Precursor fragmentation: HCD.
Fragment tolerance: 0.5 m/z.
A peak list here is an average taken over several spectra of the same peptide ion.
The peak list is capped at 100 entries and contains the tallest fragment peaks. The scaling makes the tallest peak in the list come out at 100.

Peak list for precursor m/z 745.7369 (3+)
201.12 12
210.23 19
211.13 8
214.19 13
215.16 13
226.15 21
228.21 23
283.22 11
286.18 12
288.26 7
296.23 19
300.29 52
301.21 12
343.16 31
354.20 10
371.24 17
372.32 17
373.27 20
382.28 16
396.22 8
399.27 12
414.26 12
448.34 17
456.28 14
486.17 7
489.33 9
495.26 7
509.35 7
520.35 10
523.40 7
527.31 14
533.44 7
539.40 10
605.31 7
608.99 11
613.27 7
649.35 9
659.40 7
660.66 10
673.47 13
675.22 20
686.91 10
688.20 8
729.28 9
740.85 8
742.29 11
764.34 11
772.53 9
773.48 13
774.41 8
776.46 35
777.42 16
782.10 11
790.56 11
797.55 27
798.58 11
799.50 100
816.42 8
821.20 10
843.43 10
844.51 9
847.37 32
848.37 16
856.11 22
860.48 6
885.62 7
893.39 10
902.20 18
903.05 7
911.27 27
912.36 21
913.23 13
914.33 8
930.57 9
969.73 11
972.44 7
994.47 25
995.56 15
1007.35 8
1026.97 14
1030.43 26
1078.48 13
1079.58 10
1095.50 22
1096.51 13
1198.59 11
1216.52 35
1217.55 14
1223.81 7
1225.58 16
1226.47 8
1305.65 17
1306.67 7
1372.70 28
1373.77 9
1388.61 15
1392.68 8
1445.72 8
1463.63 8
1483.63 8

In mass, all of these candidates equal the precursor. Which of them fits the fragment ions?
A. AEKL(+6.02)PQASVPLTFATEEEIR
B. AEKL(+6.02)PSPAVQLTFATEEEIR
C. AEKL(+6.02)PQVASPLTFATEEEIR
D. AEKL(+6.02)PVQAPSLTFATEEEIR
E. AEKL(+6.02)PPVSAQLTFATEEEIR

Candidate C: AEKL(+6.02)PQVASPLTFATEEEIR. Matching the b and y ions to the spectrum gives 15 for A, 11 for B, 18 for C, 14 for D and 13 for E.

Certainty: high
Peak annotations: 201.12: b2, 288.26: y2, 448.34: b4, 527.31: b5-H2O, 605.31: y10++, 673.47: b6, 675.22: y5, 776.46: y6, 777.42: y6 iso1, 782.10: y14++, 843.43: b8, 847.37: y7, 848.37: y7 iso1, 885.62: y16-H2O++, 930.57: b9, 994.47: y8, 995.56: y8 iso1, 1078.48: y9-NH3, 1079.58: y9-NH3 iso1, 1095.50: y9, 1096.51: y9 iso1, 1223.81: b12-H2O, 1305.65: y11, 1306.67: y11 iso1, 1392.68: y12, 1445.72: y13-H2O, 1463.63: y13